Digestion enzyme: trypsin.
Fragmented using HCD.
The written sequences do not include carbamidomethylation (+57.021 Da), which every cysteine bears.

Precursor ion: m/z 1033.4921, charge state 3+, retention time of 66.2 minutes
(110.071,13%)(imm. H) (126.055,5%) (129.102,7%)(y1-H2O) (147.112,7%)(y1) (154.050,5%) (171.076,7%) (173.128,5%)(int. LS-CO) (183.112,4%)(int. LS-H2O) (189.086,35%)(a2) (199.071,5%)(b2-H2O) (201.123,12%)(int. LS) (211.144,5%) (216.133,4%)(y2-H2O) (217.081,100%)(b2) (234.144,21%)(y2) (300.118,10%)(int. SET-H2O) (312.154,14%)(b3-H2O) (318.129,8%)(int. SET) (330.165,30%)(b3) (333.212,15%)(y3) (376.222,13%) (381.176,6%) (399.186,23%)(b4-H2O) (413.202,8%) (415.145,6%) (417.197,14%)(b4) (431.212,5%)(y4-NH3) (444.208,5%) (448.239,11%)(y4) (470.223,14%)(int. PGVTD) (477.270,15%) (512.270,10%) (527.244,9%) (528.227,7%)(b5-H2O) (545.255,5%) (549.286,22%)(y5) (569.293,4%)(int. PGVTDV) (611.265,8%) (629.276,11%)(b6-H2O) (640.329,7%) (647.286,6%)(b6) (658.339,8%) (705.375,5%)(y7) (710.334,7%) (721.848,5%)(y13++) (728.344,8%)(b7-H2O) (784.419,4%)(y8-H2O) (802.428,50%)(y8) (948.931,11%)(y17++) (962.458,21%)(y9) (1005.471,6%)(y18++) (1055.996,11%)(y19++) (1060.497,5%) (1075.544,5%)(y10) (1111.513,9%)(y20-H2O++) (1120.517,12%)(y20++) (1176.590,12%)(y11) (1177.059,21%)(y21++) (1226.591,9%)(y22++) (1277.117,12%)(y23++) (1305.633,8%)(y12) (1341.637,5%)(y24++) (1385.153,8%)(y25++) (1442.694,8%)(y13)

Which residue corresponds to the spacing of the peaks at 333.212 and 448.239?
The residue matching the gap of 115.027 is aspartate (D), residue mass 115.027.

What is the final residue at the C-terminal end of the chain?
Lysine, written K.

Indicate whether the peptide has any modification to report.
Negative.

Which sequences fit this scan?
SELSETVLETLHDAMHETLCPGVTDVSK
Est. probability: 99%

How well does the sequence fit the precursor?
Taking 1033.4934 as the calculated m/z, the error equals -1.3 ppm.

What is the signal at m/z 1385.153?
It is y25++ at m/z 1385.153: the last 25 residues (SETVLETLHDAMHETLCPGVTDVSK), charge 2+.

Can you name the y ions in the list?
y1, y2, y3, y4, y5, y7, y8, y9, y10, y11, y12, y13, y17, y18, y19, y20, y21, y22, y23, y24 and y25.

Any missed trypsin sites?
No missed sites.